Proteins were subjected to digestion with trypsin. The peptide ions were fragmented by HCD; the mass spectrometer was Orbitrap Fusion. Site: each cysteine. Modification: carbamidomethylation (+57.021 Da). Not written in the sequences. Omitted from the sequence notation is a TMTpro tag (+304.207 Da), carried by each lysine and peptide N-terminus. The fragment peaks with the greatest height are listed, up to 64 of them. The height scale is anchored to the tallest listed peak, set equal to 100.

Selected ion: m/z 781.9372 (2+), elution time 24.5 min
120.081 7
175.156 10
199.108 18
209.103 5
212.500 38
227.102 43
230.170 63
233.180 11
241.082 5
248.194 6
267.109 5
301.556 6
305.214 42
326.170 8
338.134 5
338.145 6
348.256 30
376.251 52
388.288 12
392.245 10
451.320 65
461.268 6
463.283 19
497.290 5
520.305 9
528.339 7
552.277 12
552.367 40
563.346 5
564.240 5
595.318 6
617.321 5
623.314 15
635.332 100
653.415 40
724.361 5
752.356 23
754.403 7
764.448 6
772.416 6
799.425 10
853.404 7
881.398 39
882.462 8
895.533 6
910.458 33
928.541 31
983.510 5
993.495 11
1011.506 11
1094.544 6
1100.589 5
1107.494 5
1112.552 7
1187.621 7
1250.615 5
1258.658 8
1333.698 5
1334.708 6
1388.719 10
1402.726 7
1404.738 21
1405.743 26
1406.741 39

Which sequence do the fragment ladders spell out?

The precursor at m/z 781.9372, charge 2+, has a neutral mass of 1561.860 Da.

y series read C-terminus first; origin at water plus a proton (19.018):
y1 451.320: +432.302 = K(+304.21)
y2 552.367: +101.047 = T
y3 653.415: +101.048 = T
y5 928.541: +275.126 = a gap that could be F + Q
y7 1100.589: +172.048 = a gap that could be D + G
y8 1187.621: +87.032 = S
Final y -> MH+: 375.25 = A with the terminal +304.21

b ions: N-terminus first, starting mass one proton (1.007):
b1 376.251: +375.244 = A with the terminal +304.21
b2 463.283: +87.032 = S
b3 520.305: +57.022 = G
b4 635.332: +115.027 = D
b6 910.458: +275.126 = a gap that could be F + Q
b7 1011.506: +101.048 = T
b8 1112.552: +101.046 = T
Subtracting water and the last b ion from MH+: 432.30 = K(+304.21)

These singly charged ions give only part of the sequence: ASGD{275.126}TTK.

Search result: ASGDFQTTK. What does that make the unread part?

The gap of 275.126 is FQ, calculated 275.127.
Its calculated mass is 1561.860 Da, and the precursor gives 1561.860.

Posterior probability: 99%
Annotation:
120.08,F immonium
305.21,whole tag
348.26,a1
376.25,b1
451.32,y1
463.28,b2
520.31,b3
552.37,y2
617.32,b4-H2O
635.33,b4
653.42,y3
764.45,y4-NH3
882.46,a6
910.46,b6
928.54,y5
983.51,a7
993.50,b7-H2O
1011.51,b7
1094.54,b8-H2O
1100.59,y7
1112.55,b8
1187.62,y8